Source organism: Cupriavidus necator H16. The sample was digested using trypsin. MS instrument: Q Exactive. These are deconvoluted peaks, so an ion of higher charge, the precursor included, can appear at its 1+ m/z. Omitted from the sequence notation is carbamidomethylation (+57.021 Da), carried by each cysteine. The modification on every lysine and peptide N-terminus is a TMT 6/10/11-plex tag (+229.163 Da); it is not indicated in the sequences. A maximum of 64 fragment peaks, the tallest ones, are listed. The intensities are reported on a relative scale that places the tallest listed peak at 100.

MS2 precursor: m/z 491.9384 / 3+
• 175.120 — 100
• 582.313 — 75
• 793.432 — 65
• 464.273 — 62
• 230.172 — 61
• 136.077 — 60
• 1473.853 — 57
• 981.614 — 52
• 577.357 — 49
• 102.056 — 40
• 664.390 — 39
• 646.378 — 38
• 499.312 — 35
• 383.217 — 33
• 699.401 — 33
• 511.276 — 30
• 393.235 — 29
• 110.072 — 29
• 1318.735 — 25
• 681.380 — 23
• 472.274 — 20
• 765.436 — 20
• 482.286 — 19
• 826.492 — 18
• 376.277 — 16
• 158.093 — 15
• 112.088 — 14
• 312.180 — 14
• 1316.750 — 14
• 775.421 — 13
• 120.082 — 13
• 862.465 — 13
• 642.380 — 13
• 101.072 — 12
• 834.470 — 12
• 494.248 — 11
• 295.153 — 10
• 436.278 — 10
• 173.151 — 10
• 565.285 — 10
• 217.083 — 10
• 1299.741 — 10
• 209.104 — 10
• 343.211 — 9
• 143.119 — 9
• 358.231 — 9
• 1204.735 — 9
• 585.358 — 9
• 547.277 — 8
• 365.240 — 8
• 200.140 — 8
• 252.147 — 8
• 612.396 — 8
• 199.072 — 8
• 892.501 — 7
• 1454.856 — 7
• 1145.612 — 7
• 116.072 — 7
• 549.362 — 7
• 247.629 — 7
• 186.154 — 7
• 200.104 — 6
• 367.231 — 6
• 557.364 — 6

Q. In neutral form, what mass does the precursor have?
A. 1472.793 Da. Working: subtract the proton mass 1.00728 from the m/z, then multiply by 3.

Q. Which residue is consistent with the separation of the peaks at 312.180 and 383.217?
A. The residue mass of alanine (A) is 71.037, which matches the gap of 71.037.

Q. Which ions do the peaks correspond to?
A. 175.120 is y1, 312.180 is y2, 383.217 is y3, 511.276 is y4, 582.313 is y5, 681.380 is y6, 393.235 is b1, 464.273 is b2, 577.357 is b3, 664.390 is b4, 793.432 is b5, 892.501 is b6, 158.093 is y1-NH3, 295.153 is y2-NH3, 494.248 is y4-NH3, 247.629 is y4-NH3(2+), 565.285 is y5-NH3, 646.378 is b4-H2O, 775.421 is b5-H2O, 1145.612 is b9-NH3, 365.240 is a1, 436.278 is a2, 549.362 is a3, 765.436 is a5, 199.072 is internal SE-H2O, 200.104 is internal AQ, 209.104 is internal AH, 217.083 is internal SE, 101.072 is immonium Q, 102.056 is immonium E, 110.072 is immonium H, 112.088 is immonium R-NH3, 136.077 is immonium Y, 230.172 is intact tag

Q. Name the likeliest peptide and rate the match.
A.
1. YALSEVAQAHR | 0.99

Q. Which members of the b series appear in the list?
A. b1, b2, b3, b4, b5 and b6.

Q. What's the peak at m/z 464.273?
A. The ion at m/z 464.273 is b2, corresponding to the first 2 residues (YA), charge 1+.